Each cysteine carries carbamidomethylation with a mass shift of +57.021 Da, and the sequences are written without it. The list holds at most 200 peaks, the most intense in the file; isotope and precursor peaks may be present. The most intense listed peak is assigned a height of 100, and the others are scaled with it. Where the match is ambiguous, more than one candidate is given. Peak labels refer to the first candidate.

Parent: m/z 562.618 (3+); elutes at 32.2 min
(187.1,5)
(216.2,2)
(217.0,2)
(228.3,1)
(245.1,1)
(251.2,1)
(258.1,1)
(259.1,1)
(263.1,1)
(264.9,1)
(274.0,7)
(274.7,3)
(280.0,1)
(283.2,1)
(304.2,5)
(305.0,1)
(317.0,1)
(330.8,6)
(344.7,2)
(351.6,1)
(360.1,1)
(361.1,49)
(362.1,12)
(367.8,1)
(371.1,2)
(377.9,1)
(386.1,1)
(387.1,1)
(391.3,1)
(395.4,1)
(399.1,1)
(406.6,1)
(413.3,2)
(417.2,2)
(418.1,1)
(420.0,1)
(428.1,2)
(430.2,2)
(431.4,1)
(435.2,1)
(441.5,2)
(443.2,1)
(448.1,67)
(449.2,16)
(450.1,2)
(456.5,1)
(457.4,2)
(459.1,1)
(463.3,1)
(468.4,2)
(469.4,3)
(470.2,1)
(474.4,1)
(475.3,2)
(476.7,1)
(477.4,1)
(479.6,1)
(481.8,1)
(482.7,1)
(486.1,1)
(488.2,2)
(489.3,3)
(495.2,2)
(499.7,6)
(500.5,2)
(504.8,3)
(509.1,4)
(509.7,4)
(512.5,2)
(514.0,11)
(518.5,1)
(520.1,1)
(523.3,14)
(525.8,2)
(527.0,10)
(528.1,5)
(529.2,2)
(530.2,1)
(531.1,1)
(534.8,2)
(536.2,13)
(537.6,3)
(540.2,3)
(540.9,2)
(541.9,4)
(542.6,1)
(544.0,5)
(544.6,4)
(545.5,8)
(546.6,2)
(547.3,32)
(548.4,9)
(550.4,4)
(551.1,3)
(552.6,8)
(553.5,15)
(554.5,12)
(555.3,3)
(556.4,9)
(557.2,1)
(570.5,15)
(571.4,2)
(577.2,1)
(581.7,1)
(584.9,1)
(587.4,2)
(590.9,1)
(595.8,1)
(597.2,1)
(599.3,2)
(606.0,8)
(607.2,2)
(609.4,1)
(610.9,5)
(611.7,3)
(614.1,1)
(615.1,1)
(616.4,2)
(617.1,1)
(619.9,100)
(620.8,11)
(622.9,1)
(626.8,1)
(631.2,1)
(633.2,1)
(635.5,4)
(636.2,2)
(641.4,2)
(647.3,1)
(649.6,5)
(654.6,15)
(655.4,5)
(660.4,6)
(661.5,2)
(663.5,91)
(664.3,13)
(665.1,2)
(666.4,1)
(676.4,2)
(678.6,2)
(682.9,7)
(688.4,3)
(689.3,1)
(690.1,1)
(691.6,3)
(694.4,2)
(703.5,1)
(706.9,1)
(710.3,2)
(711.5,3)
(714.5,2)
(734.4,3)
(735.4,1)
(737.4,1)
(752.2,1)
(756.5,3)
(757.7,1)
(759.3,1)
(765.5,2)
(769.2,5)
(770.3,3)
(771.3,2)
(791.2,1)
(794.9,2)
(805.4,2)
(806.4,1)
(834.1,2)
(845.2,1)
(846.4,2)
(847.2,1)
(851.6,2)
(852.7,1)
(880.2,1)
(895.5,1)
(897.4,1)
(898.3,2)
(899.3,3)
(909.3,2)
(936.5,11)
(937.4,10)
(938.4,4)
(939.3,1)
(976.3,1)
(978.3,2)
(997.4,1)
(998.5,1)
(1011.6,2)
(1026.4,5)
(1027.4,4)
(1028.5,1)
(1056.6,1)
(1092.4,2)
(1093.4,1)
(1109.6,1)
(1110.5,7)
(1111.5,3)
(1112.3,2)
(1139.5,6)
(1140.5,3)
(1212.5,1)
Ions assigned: 304.2 y2, 361.1 y3, 362.1 y3 M+1, 448.1 y4, 514.0 b8^2+, 547.3 y5, 548.4 y5 M+1, 550.4 y9^2+, 570.5 b9^2+, 606.0 y10-18^2+, 619.9 b10^2+, 654.6 b11-18^2+, 660.4 y6, 661.5 y6 M+1, 663.5 b11^2+, 734.4 b6, 735.4 b6 M+1, 756.5 b13^2+, 1026.4 b8, 1027.4 b8 M+1, 1139.5 b9, 1140.5 b9 M+1
Proposed peptide: KISEEFYELVSGER
Confidence: high, 99%
Could also be: none close
Mods: none
Formula: C75H116N18O26
Intensity explained: 49%
Backbone bonds with an ion: 8 of 13

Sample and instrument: Biological source: Eubacterium limosum. The sample: strain: ATCC 8486; genome: CP019962.1; material: cells; treatment: gamma-butyrobetaine as growth substrate; dose: 50 mM; medium: defined anaerobic low salt medium. Proteolysis was carried out with trypsin. Acquisition was done on Orbitrap Fusion. Fragment tolerance: 0.5 m/z.